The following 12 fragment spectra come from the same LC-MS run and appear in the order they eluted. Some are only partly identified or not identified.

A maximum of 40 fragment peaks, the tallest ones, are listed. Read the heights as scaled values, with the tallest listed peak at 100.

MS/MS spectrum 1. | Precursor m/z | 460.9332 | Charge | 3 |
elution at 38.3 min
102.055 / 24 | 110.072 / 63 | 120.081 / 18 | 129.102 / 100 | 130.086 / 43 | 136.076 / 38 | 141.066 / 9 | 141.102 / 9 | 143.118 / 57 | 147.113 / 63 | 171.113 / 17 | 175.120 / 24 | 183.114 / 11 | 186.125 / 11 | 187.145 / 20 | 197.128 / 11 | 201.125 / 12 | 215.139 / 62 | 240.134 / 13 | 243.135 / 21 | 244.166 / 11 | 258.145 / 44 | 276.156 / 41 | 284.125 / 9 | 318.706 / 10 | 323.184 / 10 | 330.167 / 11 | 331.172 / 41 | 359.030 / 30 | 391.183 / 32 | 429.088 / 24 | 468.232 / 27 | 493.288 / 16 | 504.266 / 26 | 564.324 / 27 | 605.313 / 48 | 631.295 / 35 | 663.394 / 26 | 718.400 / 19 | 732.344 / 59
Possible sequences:
  AVH(cam)KAVLTIDEK [less likely]
  AVHK(cam)AVLTIDEK [less likely]
  (cam)-AVHKAVLTIDEK [less likely]
These differ only in where the modification sits.
Observed mass: 1379.778 Da
Peak annotations for the leading candidate: 147.11 is y1, 276.16 is y2, 391.18 is y3, 504.27 is y4, 605.31 is y5, 718.40 is y6, 171.11 is b2, 493.29 is b4, 564.32 is b5, 663.39 is b6, 129.10 is y1-H2O, 130.09 is y1-NH3, 258.15 is y2-H2O, 143.12 is a2, 187.15 is int(LT-CO), 197.13 is int(LT-H2O), 215.14 is int(LT), 323.18 is int(H(cam)K), 330.17 is int(TID), 102.06 is immonium E, 110.07 is immonium H

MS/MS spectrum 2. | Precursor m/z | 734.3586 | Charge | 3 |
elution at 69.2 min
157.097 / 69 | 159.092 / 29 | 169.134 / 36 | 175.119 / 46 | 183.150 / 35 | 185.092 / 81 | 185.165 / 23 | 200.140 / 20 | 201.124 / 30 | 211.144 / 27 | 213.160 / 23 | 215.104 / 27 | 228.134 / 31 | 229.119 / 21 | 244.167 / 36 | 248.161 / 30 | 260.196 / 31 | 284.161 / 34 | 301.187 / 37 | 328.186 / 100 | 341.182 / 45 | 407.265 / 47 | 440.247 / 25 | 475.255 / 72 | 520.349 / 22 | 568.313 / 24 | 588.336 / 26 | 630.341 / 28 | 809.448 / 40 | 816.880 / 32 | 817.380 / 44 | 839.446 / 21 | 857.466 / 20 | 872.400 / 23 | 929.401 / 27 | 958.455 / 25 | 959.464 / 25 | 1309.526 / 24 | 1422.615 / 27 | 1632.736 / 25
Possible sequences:
  SPVGVQPILN(deam)EHTFC(cam)VGMSK [less likely]
Observed mass: 2200.054 Da
Peak annotations: 959.46 is y17++, 185.09 is b2, 284.16 is b3, 341.18 is b4, 440.25 is b5, 568.31 is b6, 157.10 is a2

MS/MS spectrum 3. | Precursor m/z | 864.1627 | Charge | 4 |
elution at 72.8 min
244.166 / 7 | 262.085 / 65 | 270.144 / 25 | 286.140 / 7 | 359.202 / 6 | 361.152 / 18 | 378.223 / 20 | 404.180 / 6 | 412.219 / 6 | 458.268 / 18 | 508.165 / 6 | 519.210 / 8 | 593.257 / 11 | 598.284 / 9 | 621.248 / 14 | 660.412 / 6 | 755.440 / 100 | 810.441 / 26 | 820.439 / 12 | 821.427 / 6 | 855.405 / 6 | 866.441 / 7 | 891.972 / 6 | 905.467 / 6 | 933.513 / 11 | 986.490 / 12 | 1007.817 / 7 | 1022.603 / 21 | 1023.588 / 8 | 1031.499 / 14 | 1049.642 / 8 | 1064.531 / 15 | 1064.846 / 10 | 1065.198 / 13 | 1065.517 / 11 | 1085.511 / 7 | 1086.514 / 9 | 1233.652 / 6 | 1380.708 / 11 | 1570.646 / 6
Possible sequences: unknown
Observed mass: 3452.622 Da

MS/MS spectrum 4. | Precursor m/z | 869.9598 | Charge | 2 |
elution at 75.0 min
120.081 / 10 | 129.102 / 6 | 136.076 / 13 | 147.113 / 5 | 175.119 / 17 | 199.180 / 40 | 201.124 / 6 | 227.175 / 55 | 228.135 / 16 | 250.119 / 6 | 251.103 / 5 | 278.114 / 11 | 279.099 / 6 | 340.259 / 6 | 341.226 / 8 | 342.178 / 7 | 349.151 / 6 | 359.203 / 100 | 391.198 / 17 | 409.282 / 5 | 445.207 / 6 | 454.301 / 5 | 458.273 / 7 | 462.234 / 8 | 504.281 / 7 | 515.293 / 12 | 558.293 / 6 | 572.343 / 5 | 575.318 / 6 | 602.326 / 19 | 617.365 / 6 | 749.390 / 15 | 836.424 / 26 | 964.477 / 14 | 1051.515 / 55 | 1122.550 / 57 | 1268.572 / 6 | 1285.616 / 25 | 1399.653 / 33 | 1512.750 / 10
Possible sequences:
  LLMYKASSLESGVPSR at M+1 [more likely than not]
Observed mass: 1737.905 Da (M+1 peak)
Peak annotations: 175.12 is y1, 359.20 is y3, 458.27 is y4, 515.29 is y5, 602.33 is y6, 227.18 is b2, 504.28 is b9++, 342.18 is y3-NH3, 199.18 is a2, 201.12 is int(SL), 136.08 is immonium Y

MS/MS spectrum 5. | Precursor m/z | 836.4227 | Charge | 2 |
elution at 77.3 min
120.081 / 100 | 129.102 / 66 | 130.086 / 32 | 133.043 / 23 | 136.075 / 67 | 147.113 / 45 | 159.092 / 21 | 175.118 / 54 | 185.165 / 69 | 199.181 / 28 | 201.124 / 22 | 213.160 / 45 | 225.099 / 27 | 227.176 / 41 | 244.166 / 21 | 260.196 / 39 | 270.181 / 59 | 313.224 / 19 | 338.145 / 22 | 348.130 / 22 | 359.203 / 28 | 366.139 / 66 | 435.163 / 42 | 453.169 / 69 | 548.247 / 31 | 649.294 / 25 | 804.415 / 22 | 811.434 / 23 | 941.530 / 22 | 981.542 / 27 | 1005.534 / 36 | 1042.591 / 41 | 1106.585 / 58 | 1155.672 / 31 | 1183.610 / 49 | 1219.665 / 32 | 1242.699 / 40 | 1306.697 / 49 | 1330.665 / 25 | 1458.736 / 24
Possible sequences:
  (+26)-DSHSLTTNIM(ox)EILR [less likely]
Observed mass: 1670.831 Da
Peak annotations: 175.12 is y1, 1005.53 is y8, 1106.59 is y9, 1219.67 is y10, 1306.70 is y11, 366.14 is b3, 453.17 is b4, 1155.67 is y10-CH4SO, 1242.70 is y11-CH4SO, 348.13 is b3-H2O, 435.16 is b4-H2O, 548.25 is b5-H2O, 649.29 is b6-H2O, 338.15 is a3, 804.42 is parent-CH4SO++

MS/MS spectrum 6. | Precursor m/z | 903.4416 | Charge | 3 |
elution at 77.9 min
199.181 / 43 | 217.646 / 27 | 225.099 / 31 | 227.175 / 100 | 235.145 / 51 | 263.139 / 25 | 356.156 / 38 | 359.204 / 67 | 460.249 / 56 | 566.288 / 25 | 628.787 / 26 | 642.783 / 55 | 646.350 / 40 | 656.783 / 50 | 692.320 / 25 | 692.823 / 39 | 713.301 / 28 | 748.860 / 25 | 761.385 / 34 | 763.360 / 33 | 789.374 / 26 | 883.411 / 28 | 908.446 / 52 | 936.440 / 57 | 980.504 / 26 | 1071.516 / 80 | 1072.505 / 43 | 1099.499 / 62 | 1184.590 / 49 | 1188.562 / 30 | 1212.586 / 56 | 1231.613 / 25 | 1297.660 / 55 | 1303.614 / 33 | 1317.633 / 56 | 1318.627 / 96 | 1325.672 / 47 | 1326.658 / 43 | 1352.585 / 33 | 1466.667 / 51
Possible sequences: no peptide assigned
Observed mass: 2707.303 Da

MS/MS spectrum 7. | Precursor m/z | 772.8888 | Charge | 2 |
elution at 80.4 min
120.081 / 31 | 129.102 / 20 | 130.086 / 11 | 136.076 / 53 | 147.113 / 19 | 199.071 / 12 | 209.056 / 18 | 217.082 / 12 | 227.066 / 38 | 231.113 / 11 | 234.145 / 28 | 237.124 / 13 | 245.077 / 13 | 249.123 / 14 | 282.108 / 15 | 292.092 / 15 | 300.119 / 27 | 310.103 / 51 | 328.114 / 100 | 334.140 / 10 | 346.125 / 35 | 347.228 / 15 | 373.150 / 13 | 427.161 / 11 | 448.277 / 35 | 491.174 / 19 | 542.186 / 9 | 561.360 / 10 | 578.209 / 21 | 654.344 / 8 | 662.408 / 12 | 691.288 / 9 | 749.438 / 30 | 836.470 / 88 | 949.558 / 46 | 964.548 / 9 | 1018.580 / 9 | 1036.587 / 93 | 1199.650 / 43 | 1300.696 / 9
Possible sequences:
  (ac)-DSTYSLSSTLTLSK [highly likely]
Cleavages seen: 12 of 13
Observed mass: 1543.763 Da
Stretches of unproven order: D1-S2
Peak annotations: 147.11 is y1, 234.15 is y2, 347.23 is y3, 448.28 is y4, 561.36 is y5, 662.41 is y6, 749.44 is y7, 836.47 is y8, 949.56 is y9, 1036.59 is y10, 1199.65 is y11, 1300.70 is y12, 245.08 is b2, 346.13 is b3, 129.10 is y1-H2O, 130.09 is y1-NH3, 1018.58 is y10-H2O, 227.07 is b2-H2O, 328.11 is b3-H2O, 491.17 is b4-H2O, 578.21 is b5-H2O, 691.29 is b6-H2O, 217.08 is a2, 136.08 is immonium Y

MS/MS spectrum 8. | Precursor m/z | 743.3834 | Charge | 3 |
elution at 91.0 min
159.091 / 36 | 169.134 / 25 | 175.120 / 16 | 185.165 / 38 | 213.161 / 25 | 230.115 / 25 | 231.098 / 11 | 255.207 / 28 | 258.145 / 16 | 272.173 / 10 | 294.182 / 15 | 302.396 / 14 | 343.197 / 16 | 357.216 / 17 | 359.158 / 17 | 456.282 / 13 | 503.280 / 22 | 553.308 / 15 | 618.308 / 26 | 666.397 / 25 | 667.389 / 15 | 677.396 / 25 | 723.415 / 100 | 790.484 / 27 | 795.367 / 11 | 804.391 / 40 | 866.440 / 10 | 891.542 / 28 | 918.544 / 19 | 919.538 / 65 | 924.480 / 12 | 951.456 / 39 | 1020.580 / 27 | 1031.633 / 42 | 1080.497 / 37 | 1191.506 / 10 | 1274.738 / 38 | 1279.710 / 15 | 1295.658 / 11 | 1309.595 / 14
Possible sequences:
  (+26)-LREQLGPVTQEFWDNLEK [about even]
Observed mass: 2227.128 Da
Peak annotations: 503.28 is y4, 618.31 is y5, 804.39 is y6, 951.46 is y7, 1080.50 is y8, 1309.60 is y10, 553.31 is b4, 666.40 is b5, 723.42 is b6, 919.54 is b8, 1020.58 is b9, 258.15 is y2-H2O, 891.54 is a8, 230.12 is int(TQ), 359.16 is int(TQE), 159.09 is immonium W

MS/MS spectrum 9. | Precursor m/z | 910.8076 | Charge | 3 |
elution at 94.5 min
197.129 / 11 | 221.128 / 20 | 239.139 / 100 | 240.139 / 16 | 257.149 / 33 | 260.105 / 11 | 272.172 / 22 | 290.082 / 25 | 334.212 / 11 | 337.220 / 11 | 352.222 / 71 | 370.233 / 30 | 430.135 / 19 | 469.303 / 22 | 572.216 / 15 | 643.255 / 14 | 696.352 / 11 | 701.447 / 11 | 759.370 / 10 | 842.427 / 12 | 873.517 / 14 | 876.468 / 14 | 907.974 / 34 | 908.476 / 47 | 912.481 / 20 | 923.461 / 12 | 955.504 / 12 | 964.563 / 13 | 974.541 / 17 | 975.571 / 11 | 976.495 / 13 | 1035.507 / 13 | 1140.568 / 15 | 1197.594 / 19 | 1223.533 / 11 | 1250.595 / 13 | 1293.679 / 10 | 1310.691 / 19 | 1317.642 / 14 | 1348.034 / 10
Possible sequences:
  (ac)-LTLVC(cam)ESAPGPITM(ox)DLTGDLEALKK [less likely]
  (ac)-LTLVC(cam)ESAP(ox)GPITMDLTGDLEALKK [less likely]
These differ only in where the modification sits.
Observed mass: 2729.401 Da
Peak annotations for the leading candidate: 701.45 is y6, 873.52 is y8, 974.54 is y9, 907.97 is y17++, 257.15 is b2, 370.23 is b3, 469.30 is b4, 239.14 is b2-H2O, 352.22 is b3-H2O, 260.11 is int(VC(cam)), 290.08 is int(C(cam)E), 908.48 is y17++ isotope

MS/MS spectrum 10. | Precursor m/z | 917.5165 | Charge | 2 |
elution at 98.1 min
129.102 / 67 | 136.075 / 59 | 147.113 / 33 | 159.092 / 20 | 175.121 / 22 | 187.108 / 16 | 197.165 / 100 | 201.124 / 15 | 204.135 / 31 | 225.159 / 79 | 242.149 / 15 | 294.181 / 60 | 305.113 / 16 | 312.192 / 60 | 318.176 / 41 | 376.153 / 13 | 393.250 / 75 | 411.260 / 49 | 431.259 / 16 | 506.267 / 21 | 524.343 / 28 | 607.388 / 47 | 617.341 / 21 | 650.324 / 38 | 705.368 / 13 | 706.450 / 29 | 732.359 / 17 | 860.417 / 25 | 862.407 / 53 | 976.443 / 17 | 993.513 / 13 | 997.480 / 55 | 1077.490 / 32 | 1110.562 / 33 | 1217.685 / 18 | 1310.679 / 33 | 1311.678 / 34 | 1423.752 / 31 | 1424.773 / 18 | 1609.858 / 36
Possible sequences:
  (+26)-VVSVLTVLHQDWLNGK [highly likely]
Cleavages seen: 13 of 15
Observed mass: 1833.018 Da
Stretches of unproven order: V1-V2, T6-V7
Peak annotations: 147.11 is y1, 204.14 is y2, 318.18 is y3, 431.26 is y4, 617.34 is y5, 732.36 is y6, 860.42 is y7, 997.48 is y8, 1110.56 is y9, 1310.68 is y11, 1423.75 is y12, 1609.86 is y14, 225.16 is b2, 312.19 is b3, 411.26 is b4, 524.34 is b5, 1217.69 is b11, 129.10 is y1-H2O, 187.11 is y2-NH3, 294.18 is b3-H2O, 393.25 is b4-H2O, 607.39 is b6-H2O, 706.45 is b7-H2O, 197.17 is a2, 201.12 is int(TV), 159.09 is immonium W, 1311.68 is y11 isotope

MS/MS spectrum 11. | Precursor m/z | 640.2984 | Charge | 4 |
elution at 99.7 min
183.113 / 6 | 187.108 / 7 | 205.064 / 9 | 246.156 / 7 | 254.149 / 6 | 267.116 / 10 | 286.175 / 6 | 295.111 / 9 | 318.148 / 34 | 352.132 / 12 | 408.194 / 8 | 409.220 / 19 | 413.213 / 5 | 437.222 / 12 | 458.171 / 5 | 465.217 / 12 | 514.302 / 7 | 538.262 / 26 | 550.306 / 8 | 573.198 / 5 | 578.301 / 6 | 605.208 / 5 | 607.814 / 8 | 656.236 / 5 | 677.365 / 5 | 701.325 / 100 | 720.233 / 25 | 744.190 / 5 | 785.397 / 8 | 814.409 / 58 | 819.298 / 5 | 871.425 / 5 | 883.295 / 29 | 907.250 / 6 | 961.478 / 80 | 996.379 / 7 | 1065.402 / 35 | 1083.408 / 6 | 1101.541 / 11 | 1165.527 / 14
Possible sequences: not identified
Observed mass: 2557.164 Da

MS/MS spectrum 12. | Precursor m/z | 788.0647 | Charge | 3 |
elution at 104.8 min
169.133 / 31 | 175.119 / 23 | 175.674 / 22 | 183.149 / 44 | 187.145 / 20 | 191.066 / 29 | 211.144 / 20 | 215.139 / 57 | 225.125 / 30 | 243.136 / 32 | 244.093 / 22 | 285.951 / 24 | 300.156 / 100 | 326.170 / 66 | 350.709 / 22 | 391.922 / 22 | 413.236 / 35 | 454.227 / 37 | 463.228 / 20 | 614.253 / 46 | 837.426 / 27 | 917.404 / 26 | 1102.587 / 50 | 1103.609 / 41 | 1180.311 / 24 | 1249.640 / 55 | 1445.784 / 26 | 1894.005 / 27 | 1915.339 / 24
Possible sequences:
  (ac)-SLGLPENHIVFPVPIDQC(cam)IDG [about even]
Observed mass: 2361.172 Da
Peak annotations: 191.07 is y2, 917.40 is y8, 243.14 is b2, 300.16 is b3, 413.24 is b4, 1102.59 is b10, 1249.64 is b11, 1445.78 is b13, 225.13 is b2-H2O, 215.14 is a2, 183.15 is int(LP-CO), 211.14 is int(LP), 244.09 is int(EN), 326.17 is int(PID), 454.23 is int(LPEN)

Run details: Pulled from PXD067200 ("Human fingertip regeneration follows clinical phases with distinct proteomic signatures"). Sample from Homo sapiens. Human fingertip amputations were treated with a silicone finger cap with a reservoir from which wound fluid was collected at regular intervals during regeneration. Wound fluid proteomes were profiled by gel-based LC-MS/MS to characterize four clinically defined regeneration phases (coagulation, hypergranulation, proliferation, epithelialization). Each wound fluid sample was separated on a gel and cut into several regions that were measured separately. Wound fluid proteins separated by gel; gel regions excised, reduced, alkylated, in-gel trypsin digested; retention time peptide standards spiked; nano-LC with trap column, 90 min gradient; Q Exactive HF data-dependent acquisition, label-free. Sample conditions: material: wound fluid; clinical group: fingertip amputation wound; treatment: silicone finger cap. Cleaved with trypsin. Measured on Q Exactive HF.